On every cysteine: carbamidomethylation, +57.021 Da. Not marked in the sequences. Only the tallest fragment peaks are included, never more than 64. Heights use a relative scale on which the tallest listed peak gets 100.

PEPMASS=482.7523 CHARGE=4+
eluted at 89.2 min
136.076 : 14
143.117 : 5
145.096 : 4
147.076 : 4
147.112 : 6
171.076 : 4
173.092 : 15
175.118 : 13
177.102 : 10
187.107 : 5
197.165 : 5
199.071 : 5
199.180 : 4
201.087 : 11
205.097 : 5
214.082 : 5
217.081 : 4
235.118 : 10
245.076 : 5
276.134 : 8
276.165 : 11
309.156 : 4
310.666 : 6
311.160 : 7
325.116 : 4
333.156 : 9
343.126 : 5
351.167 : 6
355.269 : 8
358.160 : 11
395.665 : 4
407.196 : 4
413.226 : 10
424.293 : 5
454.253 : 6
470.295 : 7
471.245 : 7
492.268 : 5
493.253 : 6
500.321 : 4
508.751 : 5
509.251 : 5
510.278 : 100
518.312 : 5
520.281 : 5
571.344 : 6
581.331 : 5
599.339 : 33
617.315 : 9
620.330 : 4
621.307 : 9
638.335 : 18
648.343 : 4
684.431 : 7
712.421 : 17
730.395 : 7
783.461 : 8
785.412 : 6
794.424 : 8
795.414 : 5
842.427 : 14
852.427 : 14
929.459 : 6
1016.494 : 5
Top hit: KLIDEIAESSGFQPHTR (confident, 99%)
Modified residues: none; Formula: C84H134N24O28; Calculated monoisotopic mass: 1926.9799 Da; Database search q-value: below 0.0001; Protein match: ATP synthase delta chain, chloroplastic (LOC100815063, I1K0B2); Taxon: Glycine max; Precursor neutral mass: 1926.980 Da
What each peak is:
175.118	y1
276.165	y2
413.226	y3
510.278	y4
638.335	y5
785.412	y6
842.427	y7
929.459	y8
1016.494	y9
508.751	y9²⁺
355.269	b3
470.295	b4
599.339	b5
712.421	b6
783.461	b7
492.268	y4-H2O
493.253	y4-NH3
620.330	y5-H2O
621.307	y5-NH3
310.666	y5-H2O²⁺
311.160	y5-NH3²⁺
581.331	b5-H2O
571.344	a5
684.431	a6
173.092	internal AE-CO
177.102	internal GF-CO
199.071	internal ES-H2O
201.087	internal AE
205.097	internal GF
217.081	internal ES
235.118	internal PH
245.076	internal DE
276.134	internal FQ
333.156	internal GFQ
358.160	internal IDE
471.245	internal LIDE
509.251	y9²⁺ M+1

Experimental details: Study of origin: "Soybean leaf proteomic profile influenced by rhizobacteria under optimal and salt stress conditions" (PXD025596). Sampled organism(s): Glycine max. Experimental condition: material: leaf; setting: growth chamber, vermiculite; time: 28 days after planting. For digestion, trypsin was used. Tandem mass spectra were obtained on Q Exactive HF.